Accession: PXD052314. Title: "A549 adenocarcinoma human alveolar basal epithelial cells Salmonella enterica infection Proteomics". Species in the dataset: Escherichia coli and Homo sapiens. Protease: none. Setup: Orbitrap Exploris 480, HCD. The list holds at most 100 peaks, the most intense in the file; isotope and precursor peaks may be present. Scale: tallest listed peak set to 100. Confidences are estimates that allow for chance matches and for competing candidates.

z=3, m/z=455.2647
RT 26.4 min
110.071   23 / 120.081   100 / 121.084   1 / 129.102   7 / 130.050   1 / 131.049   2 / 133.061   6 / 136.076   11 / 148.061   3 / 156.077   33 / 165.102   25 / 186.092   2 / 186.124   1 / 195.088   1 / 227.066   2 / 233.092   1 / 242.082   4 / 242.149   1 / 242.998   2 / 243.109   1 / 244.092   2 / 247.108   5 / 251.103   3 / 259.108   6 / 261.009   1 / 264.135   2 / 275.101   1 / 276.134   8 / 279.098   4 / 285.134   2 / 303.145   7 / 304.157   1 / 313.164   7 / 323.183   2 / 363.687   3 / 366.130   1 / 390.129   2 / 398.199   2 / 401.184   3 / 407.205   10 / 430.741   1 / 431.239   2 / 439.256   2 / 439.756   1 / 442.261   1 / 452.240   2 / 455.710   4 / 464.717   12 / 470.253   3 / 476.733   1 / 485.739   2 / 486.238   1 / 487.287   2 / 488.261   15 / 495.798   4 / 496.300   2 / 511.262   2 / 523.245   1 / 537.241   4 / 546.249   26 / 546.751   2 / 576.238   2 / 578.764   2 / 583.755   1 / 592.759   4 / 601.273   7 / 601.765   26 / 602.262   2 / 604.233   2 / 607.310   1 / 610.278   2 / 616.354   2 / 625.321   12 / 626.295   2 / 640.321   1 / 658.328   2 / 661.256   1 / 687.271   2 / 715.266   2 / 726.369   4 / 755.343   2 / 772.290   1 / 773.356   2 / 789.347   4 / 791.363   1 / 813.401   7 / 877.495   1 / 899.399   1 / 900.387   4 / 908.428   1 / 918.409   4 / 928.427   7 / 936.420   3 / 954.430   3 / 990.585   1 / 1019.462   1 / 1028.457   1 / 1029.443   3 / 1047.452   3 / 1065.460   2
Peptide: KHAKGNLQLLQN
Est. probability: 85%
Explained intensity: 9%
Cleavages seen: 3 of 11
Protein: Sorting nexin-6 (SNX6, Q9UNH7)
Protein positions: 386-397
Species: Homo sapiens
Measured neutral mass: 1362.772 Da
Stretches of unproven order: K1-Q8, L10-Q11
Marked peaks:
- 110.071: Imm-H
- 133.061: y1
- 243.109: y2-18
- 244.092: y2-17
- 430.741: b8-17^2+
- 439.256: b8^2+
- 439.756: b8^2+ isotope
- 470.253: y4-17
- 487.287: y4
- 495.798: b9^2+
- 496.300: b9^2+ isotope
- 877.495: b8
- 990.585: b9
Further peaks fit a co-eluting peptide: FQYDSTHGKFH, 3+, precursor 456.21. Ions: y1 156.077, b2 276.134, y2 303.145, y3 431.239, y4 488.261, y5 625.321, y6 726.369, y7 813.401, y8 928.427